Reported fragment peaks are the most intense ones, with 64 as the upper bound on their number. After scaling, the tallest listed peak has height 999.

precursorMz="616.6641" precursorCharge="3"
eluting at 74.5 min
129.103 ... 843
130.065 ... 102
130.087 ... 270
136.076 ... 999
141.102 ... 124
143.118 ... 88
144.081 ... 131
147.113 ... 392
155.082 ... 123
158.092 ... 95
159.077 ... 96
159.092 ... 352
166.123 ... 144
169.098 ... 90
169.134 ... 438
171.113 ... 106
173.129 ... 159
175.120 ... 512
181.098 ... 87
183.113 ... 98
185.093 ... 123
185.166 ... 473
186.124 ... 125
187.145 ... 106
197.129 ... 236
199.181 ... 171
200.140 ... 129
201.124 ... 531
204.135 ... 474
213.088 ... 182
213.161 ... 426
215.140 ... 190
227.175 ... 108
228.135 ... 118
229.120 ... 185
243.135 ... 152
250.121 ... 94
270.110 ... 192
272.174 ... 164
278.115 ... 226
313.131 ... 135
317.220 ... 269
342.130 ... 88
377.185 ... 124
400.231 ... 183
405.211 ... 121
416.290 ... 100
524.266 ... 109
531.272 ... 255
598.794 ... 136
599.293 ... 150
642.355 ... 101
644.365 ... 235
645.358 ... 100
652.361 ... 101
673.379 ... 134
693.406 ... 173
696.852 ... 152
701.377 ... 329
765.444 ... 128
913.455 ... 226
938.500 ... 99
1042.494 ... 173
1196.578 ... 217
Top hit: RPGYGIGPDEINYVIGK
Match confidence: 0.99
Formula: C84H130N22O25
Error: +6.9 ppm
Intensity explained: 43%
Bond coverage: 10 of 16
Protein match: N-acetylneuraminate synthase (KsCSTR_02280, A0A6G7GK71)
Fragment annotation:
129.10 y1-H2O
130.09 y1-NH3
136.08 imm. Y
147.11 y1
186.12 y2-H2O
204.14 y2
228.14 internal GIG
270.11 internal GPD
278.12 internal GYG
317.22 y3
342.13 internal PDE
377.19 internal NYV
416.29 y4
531.27 b5
644.37 b6
673.38 a7
693.41 y6
701.38 b7
913.46 b9
1042.49 b10

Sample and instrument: The study covers Candidatus Kuenenia stuttgartensis and Candidatus Brocadia sapporoensis. Recorded for this sample: material: enrichment culture biomass. Digested with trypsin. MS/MS on Q Exactive, fragmentation by HCD.